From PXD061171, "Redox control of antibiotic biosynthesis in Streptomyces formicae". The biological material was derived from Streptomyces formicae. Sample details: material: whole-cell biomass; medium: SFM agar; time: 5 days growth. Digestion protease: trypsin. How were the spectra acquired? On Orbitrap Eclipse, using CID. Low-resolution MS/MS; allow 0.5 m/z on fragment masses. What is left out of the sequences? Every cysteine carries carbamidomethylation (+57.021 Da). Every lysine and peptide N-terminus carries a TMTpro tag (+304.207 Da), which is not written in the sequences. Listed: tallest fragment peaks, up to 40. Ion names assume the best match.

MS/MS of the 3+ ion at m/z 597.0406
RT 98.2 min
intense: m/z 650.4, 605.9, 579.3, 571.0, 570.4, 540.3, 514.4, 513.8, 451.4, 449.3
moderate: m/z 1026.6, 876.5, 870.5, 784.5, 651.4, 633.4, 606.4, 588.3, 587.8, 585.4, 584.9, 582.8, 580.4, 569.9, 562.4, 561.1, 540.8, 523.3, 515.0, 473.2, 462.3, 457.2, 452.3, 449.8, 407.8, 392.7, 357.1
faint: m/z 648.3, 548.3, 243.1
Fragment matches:
| m/z | ion |
|---|---|
| 451.4 | y1 |
| 452.3 | y1 iso1 |
| 457.2 | b6++ |
| 513.8 | b7++ |
| 523.3 | y7++ |
| 562.4 | y2-NH3 |
| 570.4 | b8++ |
| 579.3 | y2 |
| 580.4 | y2 iso1 |
| 605.9 | b9++ |
| 633.4 | y3-NH3 |
| 650.4 | y3 |
| 651.4 | y3 iso1 |
| 876.5 | y5 |
| 1026.6 | b7 |
Assignment: TPEIPALLAQK [confident]
Elemental formula: C70[13C]14H143N15[15N]4O22
Error: -0.4 ppm
Cleavages seen: 6 of 10
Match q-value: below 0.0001
Protein match: Lipoprotein (J4032_05490, A0ABY3WHE9)
Residues: 254-264
Order not shown by the fragments: T1-I4, P5-A6